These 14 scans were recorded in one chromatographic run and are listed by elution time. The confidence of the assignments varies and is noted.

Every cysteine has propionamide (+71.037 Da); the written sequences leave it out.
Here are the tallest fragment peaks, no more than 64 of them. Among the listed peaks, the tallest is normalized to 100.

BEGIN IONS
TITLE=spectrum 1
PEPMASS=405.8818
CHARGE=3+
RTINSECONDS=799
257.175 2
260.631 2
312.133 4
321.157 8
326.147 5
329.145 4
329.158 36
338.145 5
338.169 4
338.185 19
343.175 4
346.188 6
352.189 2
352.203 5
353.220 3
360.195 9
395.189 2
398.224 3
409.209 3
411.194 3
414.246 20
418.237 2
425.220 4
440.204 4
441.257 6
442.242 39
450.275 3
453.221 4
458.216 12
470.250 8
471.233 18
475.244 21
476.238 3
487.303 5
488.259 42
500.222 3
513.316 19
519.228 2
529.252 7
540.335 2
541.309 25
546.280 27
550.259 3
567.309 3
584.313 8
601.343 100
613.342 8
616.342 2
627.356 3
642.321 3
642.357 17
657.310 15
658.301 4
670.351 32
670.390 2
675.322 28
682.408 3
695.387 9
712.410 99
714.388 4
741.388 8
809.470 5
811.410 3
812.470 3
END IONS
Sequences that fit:
1) LSGPSVEELER [0.55]
2) other [0.45]
Neutral mass: 1214.624 Da
Fragment assignments: y4 546.280 | y5 675.322 | y5++ 338.169 | b7 670.351 | y4-NH3 529.252 | y5-H2O 657.310 | y5-NH3 658.301 | y5-H2O++ 329.158 | y8-NH3++ 471.233 | internal SGPS 329.145

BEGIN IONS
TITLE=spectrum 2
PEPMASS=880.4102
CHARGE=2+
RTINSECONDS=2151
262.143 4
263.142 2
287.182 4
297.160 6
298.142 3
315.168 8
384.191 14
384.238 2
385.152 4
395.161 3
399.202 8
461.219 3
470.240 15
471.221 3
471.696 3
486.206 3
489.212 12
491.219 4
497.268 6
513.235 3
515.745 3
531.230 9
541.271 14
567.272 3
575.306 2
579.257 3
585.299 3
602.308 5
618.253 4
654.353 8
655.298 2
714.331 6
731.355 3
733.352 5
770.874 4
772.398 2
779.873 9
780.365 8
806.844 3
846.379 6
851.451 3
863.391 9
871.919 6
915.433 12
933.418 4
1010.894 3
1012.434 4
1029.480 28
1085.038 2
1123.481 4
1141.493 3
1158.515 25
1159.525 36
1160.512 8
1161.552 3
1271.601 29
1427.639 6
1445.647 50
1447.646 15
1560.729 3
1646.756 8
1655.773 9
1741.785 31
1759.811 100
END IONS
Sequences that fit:
1) NSLCIENSCIAAHDK [0.99]
Calculated monoisotopic mass: 1758.8029 Da
Backbone bonds with an ion: 11 of 14
Neutral mass: 1758.806 Da
Fragment assignments: y2 262.143 | y3 399.202 | y4 470.240 | y5 541.271 | y6 654.353 | y8 915.433 | y9 1029.480 | y10 1158.515 | y11 1271.601 | y12 1445.647 | y13++ 779.873 | b3 315.168 | b4 489.212 | b5 602.308 | y9-NH3 1012.434 | y10-NH3 1141.493 | y12-H2O 1427.639 | y12-H2O++ 714.331 | y13-H2O++ 770.874 | b3-H2O 297.160 | b3-NH3 298.142 | a4 461.219 | p 1759.811

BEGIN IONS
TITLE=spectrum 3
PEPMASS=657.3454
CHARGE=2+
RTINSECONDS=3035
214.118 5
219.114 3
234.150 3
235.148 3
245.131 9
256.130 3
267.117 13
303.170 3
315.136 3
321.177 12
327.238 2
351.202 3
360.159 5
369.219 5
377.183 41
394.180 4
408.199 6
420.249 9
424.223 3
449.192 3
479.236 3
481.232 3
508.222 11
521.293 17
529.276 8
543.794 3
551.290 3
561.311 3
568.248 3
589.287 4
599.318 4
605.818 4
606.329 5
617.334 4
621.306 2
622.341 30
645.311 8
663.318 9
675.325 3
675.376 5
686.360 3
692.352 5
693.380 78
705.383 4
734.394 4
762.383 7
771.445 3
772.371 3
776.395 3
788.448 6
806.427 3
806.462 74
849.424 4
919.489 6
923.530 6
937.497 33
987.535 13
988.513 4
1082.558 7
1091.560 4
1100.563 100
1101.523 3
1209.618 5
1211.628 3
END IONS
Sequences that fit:
1) NVYMLATTVSSK [0.99]
Calculated monoisotopic mass: 1312.6697 Da
Backbone bonds with an ion: 8 of 11
Neutral mass: 1312.676 Da
Fragment assignments: y3 321.177 | y4 420.249 | y5 521.293 | y6 622.341 | y7 693.380 | y8 806.462 | y9 937.497 | y10 1100.563 | b2 214.118 | b3 377.183 | b4 508.222 | b5 621.306 | b6 692.352 | y3-H2O 303.170 | y7-H2O 675.376 | y8-H2O 788.448 | y9-H2O 919.489 | y10-H2O 1082.558 | b3-NH3 360.159 | b6-NH3 675.325 | internal ML 245.131 | internal VYM 394.180 | internal YMLA 479.236

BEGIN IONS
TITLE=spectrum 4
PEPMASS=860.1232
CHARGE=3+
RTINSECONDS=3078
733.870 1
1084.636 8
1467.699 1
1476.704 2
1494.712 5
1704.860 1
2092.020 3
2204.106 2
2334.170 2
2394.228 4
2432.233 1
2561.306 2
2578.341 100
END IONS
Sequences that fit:
1) ALCAEADRLQQSHPLSATQIQVK [0.60]
2) other [0.40]
Neutral mass: 2577.348 Da
Fragment assignments: y10 1084.636 | y21 2394.228 | b13 1494.712 | b15 1704.860 | b19 2092.020 | b22 2432.233 | b13-H2O 1476.704 | p 2578.341

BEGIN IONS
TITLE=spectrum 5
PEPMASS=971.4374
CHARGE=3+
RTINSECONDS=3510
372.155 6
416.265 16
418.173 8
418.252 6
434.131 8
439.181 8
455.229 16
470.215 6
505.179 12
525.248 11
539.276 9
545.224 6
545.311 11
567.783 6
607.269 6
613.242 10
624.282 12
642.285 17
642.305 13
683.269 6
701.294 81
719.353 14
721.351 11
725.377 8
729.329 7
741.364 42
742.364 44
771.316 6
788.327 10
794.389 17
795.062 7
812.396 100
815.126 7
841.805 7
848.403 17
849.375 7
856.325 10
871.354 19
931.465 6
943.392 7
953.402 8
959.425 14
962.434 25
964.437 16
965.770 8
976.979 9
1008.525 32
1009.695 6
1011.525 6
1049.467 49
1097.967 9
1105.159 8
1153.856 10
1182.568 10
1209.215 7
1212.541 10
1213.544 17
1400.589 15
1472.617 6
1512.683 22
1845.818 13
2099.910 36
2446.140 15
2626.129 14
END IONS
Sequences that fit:
1) SPCPSVVAPVCGSDASTYSNECELQR [0.99]
Calculated monoisotopic mass: 2911.2786 Da
Backbone bonds with an ion: 13 of 25
Neutral mass: 2911.290 Da
Fragment assignments: y3 416.265 | y4 545.311 | y5 719.353 | y6 848.403 | y7 962.434 | y8 1049.467 | y8++ 525.248 | y9 1212.541 | y11 1400.589 | b6 642.285 | b7 741.364 | b8 812.396 | b10 1008.525 | b11 1182.568 | b15 1512.683 | b6-H2O 624.282 | b8-H2O 794.389 | b18-H2O 1845.818 | p-NH3+++ 965.770 | internal VCGS 418.173 | internal STYS 439.181

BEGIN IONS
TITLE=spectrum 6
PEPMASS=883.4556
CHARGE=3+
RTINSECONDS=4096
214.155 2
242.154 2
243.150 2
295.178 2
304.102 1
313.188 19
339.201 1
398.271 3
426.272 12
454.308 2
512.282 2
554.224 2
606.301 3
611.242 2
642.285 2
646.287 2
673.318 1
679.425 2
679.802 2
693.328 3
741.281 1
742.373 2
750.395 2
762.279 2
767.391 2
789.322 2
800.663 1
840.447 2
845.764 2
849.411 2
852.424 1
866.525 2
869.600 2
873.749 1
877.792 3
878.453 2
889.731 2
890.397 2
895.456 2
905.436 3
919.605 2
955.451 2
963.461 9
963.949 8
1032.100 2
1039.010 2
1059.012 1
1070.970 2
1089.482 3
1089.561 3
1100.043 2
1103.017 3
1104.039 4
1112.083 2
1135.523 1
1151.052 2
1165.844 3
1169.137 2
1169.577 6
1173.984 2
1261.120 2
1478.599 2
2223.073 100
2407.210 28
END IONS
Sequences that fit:
1) IQALPTVPVTEEHVGSGLECPVCK [0.60]
2) other [0.40]
Neutral mass: 2647.345 Da
Fragment assignments: y17++ 963.461 | y20 2223.073 | y22 2407.210 | y23+++ 845.764 | b2 242.154 | b3 313.188 | b4 426.272 | b3-H2O 295.178 | a2 214.155

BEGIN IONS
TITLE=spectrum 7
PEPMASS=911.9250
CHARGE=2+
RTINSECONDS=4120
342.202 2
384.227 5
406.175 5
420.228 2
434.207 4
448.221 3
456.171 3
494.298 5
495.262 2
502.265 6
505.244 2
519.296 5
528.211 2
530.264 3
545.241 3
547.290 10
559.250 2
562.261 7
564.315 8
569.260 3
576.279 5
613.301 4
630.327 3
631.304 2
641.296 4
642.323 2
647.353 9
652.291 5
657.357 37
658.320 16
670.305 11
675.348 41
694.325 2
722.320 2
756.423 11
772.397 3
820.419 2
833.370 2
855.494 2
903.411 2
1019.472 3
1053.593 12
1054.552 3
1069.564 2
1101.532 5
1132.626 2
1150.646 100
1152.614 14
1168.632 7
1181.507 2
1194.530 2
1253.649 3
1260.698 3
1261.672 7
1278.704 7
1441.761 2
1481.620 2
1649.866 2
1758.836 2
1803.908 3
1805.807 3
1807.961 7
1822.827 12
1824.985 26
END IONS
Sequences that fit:
1) LLDWNSFNSDEPETR [0.90]
Calculated monoisotopic mass: 1821.8170 Da
Backbone bonds with an ion: 5 of 14
Neutral mass: 1821.835 Da
Fragment assignments: y4 502.265 | y5 631.304 | y7 833.370 | y10 1181.507 | y12 1481.620 | b3 342.202 | b5 642.323 | p 1822.827

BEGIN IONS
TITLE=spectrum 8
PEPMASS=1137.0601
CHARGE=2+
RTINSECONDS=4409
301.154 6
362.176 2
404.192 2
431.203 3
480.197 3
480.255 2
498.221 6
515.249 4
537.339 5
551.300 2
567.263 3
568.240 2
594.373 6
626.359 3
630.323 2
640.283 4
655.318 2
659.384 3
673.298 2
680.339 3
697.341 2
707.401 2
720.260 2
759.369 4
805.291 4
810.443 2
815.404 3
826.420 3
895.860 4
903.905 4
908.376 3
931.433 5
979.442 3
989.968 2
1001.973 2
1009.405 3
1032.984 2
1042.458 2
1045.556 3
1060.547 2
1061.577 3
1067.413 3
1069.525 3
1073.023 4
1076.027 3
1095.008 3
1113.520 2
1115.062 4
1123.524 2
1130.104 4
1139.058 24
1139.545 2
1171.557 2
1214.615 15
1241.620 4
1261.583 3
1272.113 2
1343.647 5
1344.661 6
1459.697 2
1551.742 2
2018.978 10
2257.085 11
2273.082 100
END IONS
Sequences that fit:
1) QDGTLCLQEPGVFPQEVADR [0.90]
Calculated monoisotopic mass: 2272.0794 Da
Backbone bonds with an ion: 5 of 19
Neutral mass: 2272.106 Da
Fragment assignments: y9 1060.547 | y11 1214.615 | y19++ 1073.023 | b5 515.249 | b13 1459.697 | b5-NH3 498.221 | b9-NH3 1042.458

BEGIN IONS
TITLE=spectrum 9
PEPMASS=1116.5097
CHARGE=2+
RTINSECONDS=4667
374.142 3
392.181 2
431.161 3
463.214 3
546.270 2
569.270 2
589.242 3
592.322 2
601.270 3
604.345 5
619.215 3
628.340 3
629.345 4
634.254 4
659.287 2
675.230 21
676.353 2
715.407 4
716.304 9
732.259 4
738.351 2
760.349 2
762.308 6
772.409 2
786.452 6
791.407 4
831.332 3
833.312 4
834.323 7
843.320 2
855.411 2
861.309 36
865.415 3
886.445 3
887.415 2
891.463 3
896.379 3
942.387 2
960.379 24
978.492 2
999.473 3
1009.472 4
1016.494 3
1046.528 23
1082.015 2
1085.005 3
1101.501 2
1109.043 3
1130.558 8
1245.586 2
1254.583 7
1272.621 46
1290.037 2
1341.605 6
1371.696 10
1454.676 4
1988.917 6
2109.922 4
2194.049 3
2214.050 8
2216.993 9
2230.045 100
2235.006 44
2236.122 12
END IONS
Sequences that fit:
1) [+42.0106]-SDPEM[+15.9949]GWVPEPPTM[+15.9949]TLGASR [0.90]
Calculated monoisotopic mass: 2230.9875 Da
Backbone bonds with an ion: 5 of 19
Neutral mass: 2231.005 Da
Fragment assignments: y6 604.345 | y10 1046.528 | y12 1272.621 | y13 1371.696 | b6 675.230 | b7 861.309 | b8 960.379 | b8-CH4SO 896.379 | a7 833.312 | internal PEM[+15.9949] 374.142 | internal PEM[+15.9949]G 431.161 | internal PEM[+15.9949]GWV 716.304

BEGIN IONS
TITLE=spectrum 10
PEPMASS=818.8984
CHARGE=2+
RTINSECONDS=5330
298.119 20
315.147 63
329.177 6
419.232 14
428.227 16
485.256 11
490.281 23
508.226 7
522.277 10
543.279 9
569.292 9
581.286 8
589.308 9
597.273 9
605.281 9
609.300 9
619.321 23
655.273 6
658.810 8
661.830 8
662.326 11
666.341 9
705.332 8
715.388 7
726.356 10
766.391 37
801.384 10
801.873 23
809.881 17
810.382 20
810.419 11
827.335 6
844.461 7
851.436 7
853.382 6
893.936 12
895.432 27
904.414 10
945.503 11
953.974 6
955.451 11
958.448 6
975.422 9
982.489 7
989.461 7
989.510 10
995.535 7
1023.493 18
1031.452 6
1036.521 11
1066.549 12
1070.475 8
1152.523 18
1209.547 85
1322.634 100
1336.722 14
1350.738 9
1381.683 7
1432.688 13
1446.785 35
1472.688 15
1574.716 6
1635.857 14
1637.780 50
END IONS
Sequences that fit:
1) WQIGEQEFEALMR [0.99]
Calculated monoisotopic mass: 1635.7715 Da
Backbone bonds with an ion: 8 of 12
Neutral mass: 1635.782 Da
Fragment assignments: y4 490.281 | y5 619.321 | y6 766.391 | y7 895.432 | y8 1023.493 | y9 1152.523 | y10 1209.547 | y10++ 605.281 | y11 1322.634 | y11++ 661.830 | b2 315.147 | b3 428.227 | b4 485.256 | y12-H2O 1432.688 | b2-NH3 298.119 | b5-NH3 597.273 | b7-H2O 853.382 | p-H2O++ 809.881 | p-NH3++ 810.382 | y11++ 13C 662.326

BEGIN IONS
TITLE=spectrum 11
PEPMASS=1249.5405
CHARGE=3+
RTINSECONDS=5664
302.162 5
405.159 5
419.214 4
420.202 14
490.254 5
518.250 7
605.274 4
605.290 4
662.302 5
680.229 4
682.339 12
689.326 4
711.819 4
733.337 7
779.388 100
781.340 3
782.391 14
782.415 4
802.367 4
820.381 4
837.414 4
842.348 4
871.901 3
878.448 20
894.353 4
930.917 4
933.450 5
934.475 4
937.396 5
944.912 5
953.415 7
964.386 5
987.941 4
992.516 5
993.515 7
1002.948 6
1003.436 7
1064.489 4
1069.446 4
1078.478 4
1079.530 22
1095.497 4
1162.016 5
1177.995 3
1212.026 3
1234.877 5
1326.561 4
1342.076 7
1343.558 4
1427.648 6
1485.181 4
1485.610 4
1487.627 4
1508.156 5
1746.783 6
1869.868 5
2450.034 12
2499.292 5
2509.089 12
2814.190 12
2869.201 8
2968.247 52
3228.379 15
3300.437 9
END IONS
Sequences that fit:
1) AIMMASQSLMCGHQDVMVAGGMESMSNVPYVMNR [0.90]
Calculated monoisotopic mass: 3745.6345 Da
Backbone bonds with an ion: 19 of 33
Neutral mass: 3745.600 Da
Fragment assignments: y3 420.202 | y5 682.339 | y6 779.388 | y7 878.448 | y8 992.516 | y9 1079.530 | y16++ 871.901 | y23 2509.089 | y24++ 1342.076 | y25 2814.190 | y30 3300.437 | b5 518.250 | b6 605.274 | b7 733.337 | b8 820.381 | b9 933.450 | b10 1064.489 | b17++ 953.415 | b18++ 1002.948 | b21++ 1095.497 | b23 2450.034 | b27 2869.201 | b28 2968.247 | b30 3228.379 | b8-H2O 802.367 | b17-NH3++ 944.912 | a5 490.254

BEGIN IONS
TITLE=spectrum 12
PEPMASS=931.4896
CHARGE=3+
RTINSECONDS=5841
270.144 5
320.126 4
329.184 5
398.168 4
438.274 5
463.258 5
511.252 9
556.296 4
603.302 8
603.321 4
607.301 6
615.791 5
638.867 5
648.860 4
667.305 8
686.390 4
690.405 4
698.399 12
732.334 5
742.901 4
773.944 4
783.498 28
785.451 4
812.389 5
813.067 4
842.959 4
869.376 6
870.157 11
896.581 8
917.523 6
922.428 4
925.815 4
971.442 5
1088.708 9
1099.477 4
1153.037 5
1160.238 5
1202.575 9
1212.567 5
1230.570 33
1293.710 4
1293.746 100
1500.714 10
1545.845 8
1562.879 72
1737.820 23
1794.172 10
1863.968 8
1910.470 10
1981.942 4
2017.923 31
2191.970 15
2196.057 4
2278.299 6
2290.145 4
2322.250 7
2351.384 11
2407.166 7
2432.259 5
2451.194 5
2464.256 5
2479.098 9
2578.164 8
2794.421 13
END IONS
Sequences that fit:
1) TFITSDFM[+15.9949]TGIPATPGNEIPVEVVLK [0.90]
Calculated monoisotopic mass: 2791.4354 Da
Backbone bonds with an ion: 7 of 25
Neutral mass: 2791.447 Da
Fragment assignments: y7 783.498 | y8 896.581 | y12 1293.746 | y15 1562.879 | y18++ 917.523 | b4 463.258 | b7 812.389 | b11 1230.570 | y12-NH3++ 638.867 | y15-NH3 1545.845 | b10-H2O 1099.477 | b11-H2O 1212.567 | a11 1202.575 | p-NH3+++ 925.815 | internal PAT 270.144 | internal PGNE 398.168 | internal PGNEI 511.252

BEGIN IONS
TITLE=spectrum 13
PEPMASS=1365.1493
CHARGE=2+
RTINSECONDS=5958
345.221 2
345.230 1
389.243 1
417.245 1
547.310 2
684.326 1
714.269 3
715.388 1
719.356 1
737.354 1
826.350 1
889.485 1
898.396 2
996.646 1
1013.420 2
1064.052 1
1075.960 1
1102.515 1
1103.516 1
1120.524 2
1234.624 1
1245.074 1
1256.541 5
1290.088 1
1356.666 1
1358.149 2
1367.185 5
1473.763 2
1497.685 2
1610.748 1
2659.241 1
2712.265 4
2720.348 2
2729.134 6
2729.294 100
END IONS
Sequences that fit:
1) LQTGFTENEVLQIFCDTCEAVAR [0.60]
2) other [0.40]
Neutral mass: 2728.284 Da
Fragment assignments: y3 345.221 | y6 719.356 | y10 1256.541 | y12 1497.685 | y13 1610.748 | b13 1473.763 | b10-NH3 1102.515 | p 2729.294 | b10-NH3 13C 1103.516

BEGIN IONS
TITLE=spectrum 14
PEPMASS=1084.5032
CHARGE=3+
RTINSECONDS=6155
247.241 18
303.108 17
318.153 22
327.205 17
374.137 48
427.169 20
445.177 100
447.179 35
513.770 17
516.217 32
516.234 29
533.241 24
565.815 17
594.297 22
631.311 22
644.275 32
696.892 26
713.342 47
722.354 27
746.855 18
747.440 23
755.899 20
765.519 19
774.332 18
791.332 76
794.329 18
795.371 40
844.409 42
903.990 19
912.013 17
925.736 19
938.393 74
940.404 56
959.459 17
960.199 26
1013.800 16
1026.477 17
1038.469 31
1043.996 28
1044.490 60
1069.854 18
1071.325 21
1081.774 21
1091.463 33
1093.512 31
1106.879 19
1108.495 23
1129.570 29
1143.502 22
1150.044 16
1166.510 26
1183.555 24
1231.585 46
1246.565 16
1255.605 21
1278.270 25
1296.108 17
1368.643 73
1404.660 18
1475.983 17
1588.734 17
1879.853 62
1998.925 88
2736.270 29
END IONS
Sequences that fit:
1) [+42.0106]-MEAAAQFFVESPDVVYGPEAIEAQYEYR [0.90]
Calculated monoisotopic mass: 3250.4805 Da
Backbone bonds with an ion: 12 of 27
Neutral mass: 3250.488 Da
Fragment assignments: y11 1368.643 | y12++ 713.342 | y13 1588.734 | y14++ 844.409 | y17 1998.925 | y23 2736.270 | b3 374.137 | b4 445.177 | b5 516.217 | b6 644.275 | b7 791.332 | b8 938.393 | b10 1166.510 | y7-H2O 940.404 | y22-NH3++ 1296.108 | b4-H2O 427.169 | internal PDVVYG 631.311

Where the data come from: Taxon: Homo sapiens. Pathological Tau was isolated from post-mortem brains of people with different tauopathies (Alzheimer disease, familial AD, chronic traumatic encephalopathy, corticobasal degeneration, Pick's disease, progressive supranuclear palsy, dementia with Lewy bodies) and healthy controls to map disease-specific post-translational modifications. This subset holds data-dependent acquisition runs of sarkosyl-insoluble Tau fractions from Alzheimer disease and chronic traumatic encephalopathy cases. Experimental condition: material: cerebral cortex; clinical group: Alzheimer disease; extract: sarkosyl-insoluble fraction. The peptides result from digestion with trypsin. The instrument used was timsTOF Pro.